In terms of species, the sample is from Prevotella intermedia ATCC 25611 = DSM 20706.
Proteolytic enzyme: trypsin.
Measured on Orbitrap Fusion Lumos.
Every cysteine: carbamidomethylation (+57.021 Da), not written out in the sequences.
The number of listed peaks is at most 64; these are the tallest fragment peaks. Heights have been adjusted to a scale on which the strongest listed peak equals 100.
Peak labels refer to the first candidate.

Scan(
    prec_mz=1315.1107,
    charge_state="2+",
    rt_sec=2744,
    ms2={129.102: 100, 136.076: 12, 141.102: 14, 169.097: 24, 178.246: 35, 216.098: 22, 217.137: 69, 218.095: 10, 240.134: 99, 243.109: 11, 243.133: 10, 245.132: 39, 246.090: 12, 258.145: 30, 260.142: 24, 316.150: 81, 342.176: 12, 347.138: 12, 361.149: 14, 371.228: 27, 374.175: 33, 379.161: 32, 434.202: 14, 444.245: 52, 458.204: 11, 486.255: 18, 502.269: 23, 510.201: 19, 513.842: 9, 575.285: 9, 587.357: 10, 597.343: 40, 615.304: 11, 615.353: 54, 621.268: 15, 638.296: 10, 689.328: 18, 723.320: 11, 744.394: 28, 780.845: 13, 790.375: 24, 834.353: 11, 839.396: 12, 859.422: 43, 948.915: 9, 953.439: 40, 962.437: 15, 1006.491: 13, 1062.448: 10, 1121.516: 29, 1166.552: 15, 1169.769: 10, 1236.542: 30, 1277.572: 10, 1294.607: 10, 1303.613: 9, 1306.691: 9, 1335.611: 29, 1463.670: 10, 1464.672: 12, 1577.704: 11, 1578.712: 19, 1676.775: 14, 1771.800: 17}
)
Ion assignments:
- 136.076: imm(Y)
- 141.102: int PA-CO
- 169.097: int PA
- 216.098: int TN
- 217.137: a2
- 218.095: int NM-CO
- 240.134: int EK-H2O
- 243.109: int QN
- 243.133: int IE
- 245.132: b2
- 246.090: int NM
- 258.145: int EK
- 260.142: int MK
- 316.150: y3
- 342.176: int VQN
- 347.138: int TNM
- 361.149: int YTN-H2O
- 371.228: int IEK
- 374.175: b3
- 379.161: int YTN
- 444.245: y4
- 486.255: int KLED
- 502.269: b4
- 510.201: int YTNM
- 575.285: y5
- 587.357: a5
- 597.343: b5-H2O
- 615.353: b5
- 689.328: y6
- 744.394: b6
- 780.845: b13-NH3 2+
- 790.375: y7
- 859.422: b7
- 953.439: y8
- 962.437: b16-NH3 2+
- 1006.491: b8
- 1121.516: b9
- 1166.552: y10
- 1236.542: b10
- 1277.572: y11-NH3
- 1294.607: y11
- 1335.611: b11
- 1463.670: b12
- 1464.672: b12 isotope
- 1577.704: b13
- 1578.712: b13 isotope
- 1676.775: b14
Suggested sequence: MIEKLEDFDDVQNVYTNMKPAE [confident]
Modifications: none | Elemental formula: C114H177N27O40S2 | Theoretical neutral mass: 2628.2088 Da | Bonds covered: 18 of 21 | Taxon: Prevotella intermedia | Observed mass: 2628.207 Da